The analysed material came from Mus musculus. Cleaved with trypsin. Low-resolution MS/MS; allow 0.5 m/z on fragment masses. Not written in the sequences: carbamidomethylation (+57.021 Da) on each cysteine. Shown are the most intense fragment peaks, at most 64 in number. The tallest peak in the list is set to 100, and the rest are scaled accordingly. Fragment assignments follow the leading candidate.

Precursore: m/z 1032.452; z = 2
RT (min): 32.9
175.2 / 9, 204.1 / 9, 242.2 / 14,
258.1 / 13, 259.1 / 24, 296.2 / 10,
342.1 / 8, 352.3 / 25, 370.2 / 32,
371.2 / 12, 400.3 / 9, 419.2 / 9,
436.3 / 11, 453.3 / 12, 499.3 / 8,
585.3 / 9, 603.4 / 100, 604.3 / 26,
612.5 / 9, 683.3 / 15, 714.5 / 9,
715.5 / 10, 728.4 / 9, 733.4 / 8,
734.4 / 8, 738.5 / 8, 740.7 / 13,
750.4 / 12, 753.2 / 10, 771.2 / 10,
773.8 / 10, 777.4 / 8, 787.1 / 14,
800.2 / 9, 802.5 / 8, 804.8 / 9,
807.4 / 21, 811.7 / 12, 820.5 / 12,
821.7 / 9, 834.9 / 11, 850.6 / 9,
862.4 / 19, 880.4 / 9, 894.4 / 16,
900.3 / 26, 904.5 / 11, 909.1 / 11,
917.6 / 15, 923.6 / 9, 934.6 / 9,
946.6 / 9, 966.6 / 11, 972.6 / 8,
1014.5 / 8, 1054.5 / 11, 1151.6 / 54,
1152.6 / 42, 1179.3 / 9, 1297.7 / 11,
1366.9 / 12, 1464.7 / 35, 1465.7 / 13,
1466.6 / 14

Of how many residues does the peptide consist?
20 amino acid residues.

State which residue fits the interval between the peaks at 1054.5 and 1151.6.
Observed difference: 97.1. Matching residue: proline (P). Residue mass: 97.1.

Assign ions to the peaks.
y6 at 603.4; y11 at 1151.6; y11 isotope at 1152.6; y14 at 1464.7; y6 isotope at 604.3; y8 at 807.4; y9 at 894.4; y18^2+ at 917.6; y14 isotope at 1465.7; y7 at 750.4; y10 at 1054.5; y6-H2O at 585.3; y4 at 419.2; y2 at 204.1

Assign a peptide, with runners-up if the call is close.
{"ETPGSQPSEPCSGFPSSQGK": "almost certain"}

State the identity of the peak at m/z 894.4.
The ion observed at m/z 894.4 is y9. It represents the last 9 residues (SGFPSSQGK), charge 1+.

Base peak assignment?
m/z 603.4 represents y6, namely the last 6 residues (PSSQGK), charge 1+.